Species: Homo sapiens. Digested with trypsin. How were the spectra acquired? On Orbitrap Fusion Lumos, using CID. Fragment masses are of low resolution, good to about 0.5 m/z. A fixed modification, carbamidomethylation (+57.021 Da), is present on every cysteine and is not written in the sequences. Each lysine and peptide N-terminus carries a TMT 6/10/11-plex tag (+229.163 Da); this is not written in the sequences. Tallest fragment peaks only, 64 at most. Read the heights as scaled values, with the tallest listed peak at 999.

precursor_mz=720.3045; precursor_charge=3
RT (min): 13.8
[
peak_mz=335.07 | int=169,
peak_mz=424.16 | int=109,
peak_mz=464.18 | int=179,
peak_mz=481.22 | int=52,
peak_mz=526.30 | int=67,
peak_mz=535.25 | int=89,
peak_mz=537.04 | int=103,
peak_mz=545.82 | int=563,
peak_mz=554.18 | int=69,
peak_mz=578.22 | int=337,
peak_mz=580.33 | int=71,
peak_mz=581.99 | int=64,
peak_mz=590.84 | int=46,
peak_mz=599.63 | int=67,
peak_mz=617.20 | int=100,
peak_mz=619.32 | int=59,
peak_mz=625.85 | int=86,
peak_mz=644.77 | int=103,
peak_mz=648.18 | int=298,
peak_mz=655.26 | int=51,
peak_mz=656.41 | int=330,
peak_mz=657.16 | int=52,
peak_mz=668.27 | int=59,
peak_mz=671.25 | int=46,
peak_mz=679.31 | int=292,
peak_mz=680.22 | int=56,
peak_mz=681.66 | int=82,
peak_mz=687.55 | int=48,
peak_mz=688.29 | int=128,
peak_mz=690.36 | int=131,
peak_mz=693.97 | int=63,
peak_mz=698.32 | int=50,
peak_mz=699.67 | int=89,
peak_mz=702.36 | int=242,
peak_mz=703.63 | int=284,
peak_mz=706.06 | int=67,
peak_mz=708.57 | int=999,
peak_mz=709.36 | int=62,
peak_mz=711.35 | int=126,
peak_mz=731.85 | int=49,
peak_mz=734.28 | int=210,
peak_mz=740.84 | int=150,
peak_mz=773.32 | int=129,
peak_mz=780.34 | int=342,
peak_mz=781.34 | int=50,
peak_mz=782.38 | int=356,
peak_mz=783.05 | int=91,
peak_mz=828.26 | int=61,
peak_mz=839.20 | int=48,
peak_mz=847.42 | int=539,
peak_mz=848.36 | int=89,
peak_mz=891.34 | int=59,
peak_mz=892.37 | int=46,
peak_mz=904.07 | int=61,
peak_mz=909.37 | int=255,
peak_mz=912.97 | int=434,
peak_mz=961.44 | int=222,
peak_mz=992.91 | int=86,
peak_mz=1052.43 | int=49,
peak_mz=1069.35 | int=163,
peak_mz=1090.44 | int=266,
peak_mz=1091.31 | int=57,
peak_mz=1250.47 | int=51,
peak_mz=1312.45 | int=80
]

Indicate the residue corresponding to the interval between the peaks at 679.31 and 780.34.
Here the gap is 101.03, a match for threonine (T) with its residue mass of 101.05.

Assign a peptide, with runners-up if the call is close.
TCQDINECETTNECR, probability 99%

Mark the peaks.
335.07 y2; 464.18 y3; 578.22 y4; 679.31 y5; 780.34 y6; 909.37 y7; 1069.35 y8; 535.25 y8++; 599.63 y9++; 1312.45 y10; 656.41 y10++; 619.32 b3; 734.28 b4; 847.42 b5; 424.16 b5++; 961.44 b6; 1090.44 b7; 545.82 b7++; 1250.47 b8; 625.85 b8++; 690.36 b9++; 740.84 b10++; 912.97 b13++; 992.91 b14++; 891.34 y7-H2O; 1052.43 y8-NH3; 526.30 y8-H2O++; 590.84 y9-H2O++; 537.04 b7-H2O++; 731.85 b10-H2O++; 782.38 b11-H2O++; 648.18 y10-NH3++ or y10-H2O++; 680.22 y5 M+1; 781.34 y6 M+1; 1091.31 b7 M+1

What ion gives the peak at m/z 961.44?
The ion b6 accounts for m/z 961.44: the first 6 residues (TCQDIN), charge 1+.